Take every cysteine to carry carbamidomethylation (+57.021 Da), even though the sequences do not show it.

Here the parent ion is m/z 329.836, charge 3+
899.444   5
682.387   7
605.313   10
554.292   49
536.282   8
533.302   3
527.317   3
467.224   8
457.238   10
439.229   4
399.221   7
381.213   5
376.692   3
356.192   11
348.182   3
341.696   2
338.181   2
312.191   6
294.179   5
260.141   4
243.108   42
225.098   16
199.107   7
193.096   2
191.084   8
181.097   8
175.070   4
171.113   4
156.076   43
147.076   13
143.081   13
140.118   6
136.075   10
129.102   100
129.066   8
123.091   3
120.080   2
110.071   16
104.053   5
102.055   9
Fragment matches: 156.08 (y1), 243.11 (y2), 356.19 (y3), 457.24 (y4), 554.29 (y5), 682.39 (y6), 341.70 (y6^2), 175.07 (b2), 225.10 (y2-H2O), 338.18 (y3-H2O), 439.23 (y4-H2O), 536.28 (y5-H2O), 147.08 (a2), 171.11 (int PT-CO), 181.10 (int PT-H2O), 199.11 (int PT), 260.14 (int MK), 294.18 (int PTL-H2O), 312.19 (int PTL), 399.22 (int PTLS), 104.05 (imm(M)), 110.07 (imm(H))
Putative peptide: SSMKPTLSH (firm)
Modifications: none
Intensity explained: 57%
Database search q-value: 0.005
Neutral mass: 986.486 Da

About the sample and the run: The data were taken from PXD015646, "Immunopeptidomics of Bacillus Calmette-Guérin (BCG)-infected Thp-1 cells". Sample details: organism: Homo sapiens infected with Mycobacterium bovis BCG; strain: THP-1; material: macrophage-like cells (PMA-differentiated); treatment: infection with BCG-GFP; extract: HLA class I-bound peptides (W6/32 immunoprecipitation); fraction: pooled odd HPLC fractions. Prep note: protease digestion skipped. The spectra were recorded on Orbitrap Fusion Lumos.